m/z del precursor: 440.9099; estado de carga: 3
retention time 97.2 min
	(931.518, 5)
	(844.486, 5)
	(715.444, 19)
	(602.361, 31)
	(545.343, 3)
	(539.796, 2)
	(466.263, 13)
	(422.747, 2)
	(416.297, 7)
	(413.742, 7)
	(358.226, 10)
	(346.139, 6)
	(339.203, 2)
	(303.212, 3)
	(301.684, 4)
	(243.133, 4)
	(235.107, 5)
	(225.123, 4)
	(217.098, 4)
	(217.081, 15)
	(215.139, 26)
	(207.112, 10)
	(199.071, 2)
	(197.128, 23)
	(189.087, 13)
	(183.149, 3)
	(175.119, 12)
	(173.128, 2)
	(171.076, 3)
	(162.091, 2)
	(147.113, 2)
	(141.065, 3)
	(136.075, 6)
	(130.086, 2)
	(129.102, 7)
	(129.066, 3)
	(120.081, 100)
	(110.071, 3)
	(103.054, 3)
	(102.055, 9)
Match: ELFSELGELKR
Confidence in the match: 99%
PTMs: none
Chemical formula: C59H97N15O19
Theoretical neutral mass: 1319.7085 Da
Share of listed intensity explained: 82%
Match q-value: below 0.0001
Observed mass: 1319.708 Da
Fragment ions: 175.12 = y1 +R, 303.21 = y2 +K, 416.30 = y3 +L, 545.34 = y4 +E, 602.36 = y5 +G, 301.68 = y5^2, 715.44 = y6 +L, 358.23 = y6^2, 844.49 = y7 +E, 422.75 = y7^2, 931.52 = y8 +S, 466.26 = y8^2, 539.80 = y9^2 +F, 243.13 = b2 +EL, 413.74 = y7-18^2, 225.12 = b2-18, 102.06 = a1, 215.14 = a2, 189.09 = int(SE-28), 199.07 = int(SE-18), 207.11 = int(FS-28), 217.08 = int(SE), 217.10 = int(FS-18), 235.11 = int(FS), 120.08 = imm F

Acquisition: Derived from Glycine max. Leaf protein extracted with a plant total protein kit after methanol/acetone washes, tryptic digestion, shotgun LC-MS/MS on Orbitrap, Mascot search against soybean RefSeq. Conditions of this sample: material: leaf; setting: growth chamber, vermiculite; time: 28 days after planting. Digestion: trypsin. The instrument used was Q Exactive HF.